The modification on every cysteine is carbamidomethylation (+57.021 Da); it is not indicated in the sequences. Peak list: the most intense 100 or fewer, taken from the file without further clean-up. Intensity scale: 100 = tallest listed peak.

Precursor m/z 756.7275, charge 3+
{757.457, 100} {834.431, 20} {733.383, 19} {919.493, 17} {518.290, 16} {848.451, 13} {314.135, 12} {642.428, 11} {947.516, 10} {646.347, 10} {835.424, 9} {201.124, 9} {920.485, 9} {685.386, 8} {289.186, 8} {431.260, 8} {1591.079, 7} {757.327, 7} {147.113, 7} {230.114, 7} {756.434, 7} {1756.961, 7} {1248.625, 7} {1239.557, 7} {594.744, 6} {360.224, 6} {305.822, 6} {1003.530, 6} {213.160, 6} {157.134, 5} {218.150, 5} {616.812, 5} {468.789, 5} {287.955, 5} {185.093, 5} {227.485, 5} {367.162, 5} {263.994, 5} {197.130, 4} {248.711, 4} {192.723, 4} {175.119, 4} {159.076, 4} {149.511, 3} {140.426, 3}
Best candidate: KVLADGTYATETALTSQSAAAAK
Estimated confidence: 0.99
Modified residues: none | Explained intensity: 41% | Bonds covered: 13 of 22 | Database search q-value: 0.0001 | From protein: Coatomer subunit beta (MMYC01_202697, A0A175W9Y7) | Protein positions: 520-542 | Protein's organism: Madurella mycetomatis | Precursor neutral mass: 2267.161 Da
Assignments: 147.11 y1, 159.08 internal GT, 201.12 y2-NH3, 213.16 internal VL, 218.15 y2, 230.11 internal SAA, 289.19 y3, 360.22 y4, 431.26 y5, 518.29 y6, 616.81 b12-H2O++, 646.35 y7, 685.39 b7, 733.38 y8, 834.43 y9, 848.45 b8, 919.49 b9, 947.52 y10

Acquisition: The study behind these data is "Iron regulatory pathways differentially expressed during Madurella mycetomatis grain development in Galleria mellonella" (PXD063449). The sample was obtained from Madurella mycetomatis. Mycelia grown 7 days in iron-deplete medium, ground in liquid nitrogen, SDS lysis, FASP tryptic digest; 250 ng peptides on Dionex RSLCnano with Q Exactive, 2 h 13 min gradient, Top15 DDA; Proteome Discoverer search. Sample conditions: strain: MM55; material: mycelia; treatment: iron limitation; time: 7 days; medium: iron-deplete yeast nitrogen base with glucose and glutamine, pH 6.5; extract: SDS lysate, FASP tryptic digest. The proteins underwent trypsin digestion. Run on Q Exactive, fragmented with HCD.